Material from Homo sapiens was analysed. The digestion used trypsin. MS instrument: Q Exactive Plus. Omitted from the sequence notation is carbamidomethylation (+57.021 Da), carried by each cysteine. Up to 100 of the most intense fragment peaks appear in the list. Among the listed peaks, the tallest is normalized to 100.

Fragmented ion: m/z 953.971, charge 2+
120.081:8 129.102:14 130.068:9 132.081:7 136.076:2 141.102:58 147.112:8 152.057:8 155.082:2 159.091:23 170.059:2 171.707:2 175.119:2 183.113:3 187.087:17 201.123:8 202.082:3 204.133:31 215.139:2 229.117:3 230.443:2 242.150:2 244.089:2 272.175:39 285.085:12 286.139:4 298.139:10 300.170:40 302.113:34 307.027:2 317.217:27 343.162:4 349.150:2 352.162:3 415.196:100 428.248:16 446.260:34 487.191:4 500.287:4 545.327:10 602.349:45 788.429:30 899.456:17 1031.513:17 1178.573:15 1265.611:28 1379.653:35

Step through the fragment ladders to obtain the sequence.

Precursor m/z 953.971, charge 2+, neutral mass 1905.927 Da.

From the C-terminus, the y series, with water plus one proton (19.018) as its origin:
y1 147.112: +128.094 = K
y2 204.133: +57.021 = G
y3 317.217: +113.084 = L/I
y4 446.260: +129.043 = E
y5 545.327: +99.067 = V
y6 602.349: +57.022 = G
y7 788.429: +186.080 = W
y9 1031.513: +243.084 = maybe D + Q, or E + N, or G + W; order not shown
y10 1178.573: +147.060 = F
y11 1265.611: +87.038 = S
y12 1379.653: +114.042 = N
Spacing between the final y ion and MH+: 527.28 = a gap, left open

b ions read from the N-terminal end; the starting point is a proton (1.007):
b2 300.170: +299.163 = maybe L/I + W; order not shown
b3 415.196: +115.026 = D

Joining the ladders at b 415.196 and y 1379.653: 113.09 = L/I

These steps get as far as <gap 299.163>DLNSF<gap 243.084>WGVELGK, leaving the gaps open. Leu and Ile weigh the same, so both are written L.

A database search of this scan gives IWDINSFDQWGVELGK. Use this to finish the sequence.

Gap 299.163 -> IW (299.163)
Gap 243.084 -> DQ (243.086)
The whole peptide comes to 1905.926 Da, against 1905.927 measured.

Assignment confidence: very strong
Fragment matches: 415.20: b3, 602.35: y6, 300.17: b2, 272.18: a2, 1379.65: y12, 446.26: y4, 302.11: internal WD, 204.13: y2, 788.43: y7, 1265.61: y11, 317.22: y3, 159.09: imm W, 1031.51: y9, 899.46: y8-17, 428.25: y4-18, 1178.57: y10, 129.10: y1-18, 545.33: y5, 201.12: internal DI-28, 147.11: y1, 120.08: imm F, 343.16: internal DIN, 286.14: internal GVE, 487.19: internal DQWG, 202.08: internal NS, 229.12: internal DI, 349.15: internal NSF